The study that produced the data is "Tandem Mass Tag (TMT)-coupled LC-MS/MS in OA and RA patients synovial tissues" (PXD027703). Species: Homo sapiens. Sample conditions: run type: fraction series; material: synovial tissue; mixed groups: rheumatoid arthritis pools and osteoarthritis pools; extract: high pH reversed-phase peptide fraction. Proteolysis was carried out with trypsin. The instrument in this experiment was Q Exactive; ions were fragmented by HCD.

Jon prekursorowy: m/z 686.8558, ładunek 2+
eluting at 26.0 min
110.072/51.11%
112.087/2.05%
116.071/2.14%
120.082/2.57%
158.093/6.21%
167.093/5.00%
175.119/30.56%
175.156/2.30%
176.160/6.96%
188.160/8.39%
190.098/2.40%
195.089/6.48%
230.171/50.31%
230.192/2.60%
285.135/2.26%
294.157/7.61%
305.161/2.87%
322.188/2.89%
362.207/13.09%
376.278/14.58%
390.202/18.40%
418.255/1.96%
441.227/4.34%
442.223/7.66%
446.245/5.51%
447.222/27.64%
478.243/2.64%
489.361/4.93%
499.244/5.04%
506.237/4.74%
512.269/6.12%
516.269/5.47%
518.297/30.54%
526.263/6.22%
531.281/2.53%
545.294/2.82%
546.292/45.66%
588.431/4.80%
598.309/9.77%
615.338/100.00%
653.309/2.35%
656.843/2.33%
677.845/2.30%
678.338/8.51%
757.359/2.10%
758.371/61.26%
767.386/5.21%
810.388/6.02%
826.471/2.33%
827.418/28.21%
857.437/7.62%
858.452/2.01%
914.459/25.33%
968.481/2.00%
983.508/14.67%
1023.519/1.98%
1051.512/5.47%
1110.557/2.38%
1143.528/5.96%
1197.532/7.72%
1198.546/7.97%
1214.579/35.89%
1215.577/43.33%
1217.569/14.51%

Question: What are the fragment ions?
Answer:
y1 +R 175.119
y2 +F 322.188
y4 +GH 516.269
y5 +V 615.338
y7 +PD 827.418
y9 +GV 983.508
b1 +[TMT6plex]-C[Carbamidomethyl] 390.202
b2 +G 447.222
b3 +V 546.292
b5 +PD 758.371
b6 +V 857.437
b7 +G 914.459
b8 +H 1051.512
b8++ 526.263
y1-NH3 158.093
y2-NH3 305.161
y3-NH3 442.223
y4-NH3 499.244
y5-NH3 598.309
y7-NH3 810.388
a1 362.207
a3 518.297
precursor-H2O++ 677.845
precursor-NH3++ 678.338
int. GH-CO 167.093
int. GH 195.089
int. HF 285.135
int. VGH 294.157
int. VGHF 441.227
int. PDVGH 506.237
int. PDVGHF 653.309
Imm-H 110.072
Imm-R-NH3 112.087
Imm-F 120.082
cleaved tag 230.171

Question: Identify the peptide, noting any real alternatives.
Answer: {"[TMT6plex]-C[Carbamidomethyl]GVPDVGHFR": 0.99}

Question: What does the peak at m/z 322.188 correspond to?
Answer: Peak at m/z 322.188, assigned y2: the last 2 residues (FR), charge 1+.

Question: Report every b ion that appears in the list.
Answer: b1, b2, b3, b5, b6, b7 and b8.